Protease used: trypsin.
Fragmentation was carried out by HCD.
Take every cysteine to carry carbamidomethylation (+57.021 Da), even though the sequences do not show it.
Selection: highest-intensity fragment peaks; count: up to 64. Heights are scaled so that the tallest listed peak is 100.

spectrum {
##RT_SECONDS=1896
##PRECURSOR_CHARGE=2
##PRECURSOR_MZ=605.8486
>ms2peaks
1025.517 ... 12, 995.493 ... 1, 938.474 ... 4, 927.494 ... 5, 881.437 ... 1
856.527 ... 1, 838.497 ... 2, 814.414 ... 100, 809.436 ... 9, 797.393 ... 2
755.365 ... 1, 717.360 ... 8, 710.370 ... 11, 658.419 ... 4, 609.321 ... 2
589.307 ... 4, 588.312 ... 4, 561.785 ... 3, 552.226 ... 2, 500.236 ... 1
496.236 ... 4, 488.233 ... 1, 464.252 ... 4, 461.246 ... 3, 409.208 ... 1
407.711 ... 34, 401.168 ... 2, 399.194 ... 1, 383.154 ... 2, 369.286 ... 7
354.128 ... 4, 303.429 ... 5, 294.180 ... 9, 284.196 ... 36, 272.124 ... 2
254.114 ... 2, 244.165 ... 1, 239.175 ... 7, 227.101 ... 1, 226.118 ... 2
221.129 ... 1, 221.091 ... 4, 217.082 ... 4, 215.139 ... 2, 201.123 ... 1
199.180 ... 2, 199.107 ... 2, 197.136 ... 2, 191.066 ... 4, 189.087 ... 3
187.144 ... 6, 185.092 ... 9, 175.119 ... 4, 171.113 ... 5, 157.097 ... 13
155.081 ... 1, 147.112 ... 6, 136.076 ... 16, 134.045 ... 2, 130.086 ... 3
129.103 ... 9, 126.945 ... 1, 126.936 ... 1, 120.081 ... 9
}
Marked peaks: int PG at 155.081; b2 at 171.113; y1 at 175.119; int PGA at 226.118; b3 at 284.196; y8-NH3^2+ at 399.194; y8^2+ at 407.711; y4 at 461.246; y9^2+ at 464.252; y5 at 589.307; y7 at 717.360; y8-NH3 at 797.393; y8 at 814.414; y9 at 927.494
Leading candidate: LGLLPGAQGTQR, 0.99
Mods: none
Calculated mass: 1209.6830 Da
Cleavages seen: 7 of 11
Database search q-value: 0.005
Observed mass: 1209.683 Da
Probably mixed in: SPSEVTLSDFK, charge 2, m/z 605.30; its peaks: y1 at 147.112; b2 at 185.092; b3 at 272.124; y2 at 294.180; b4 at 401.168; y3 at 409.208; y4 at 496.236; b5 at 500.236; y5 at 609.321; y6 at 710.370; y7 at 809.436; y8 at 938.474; y9 at 1025.517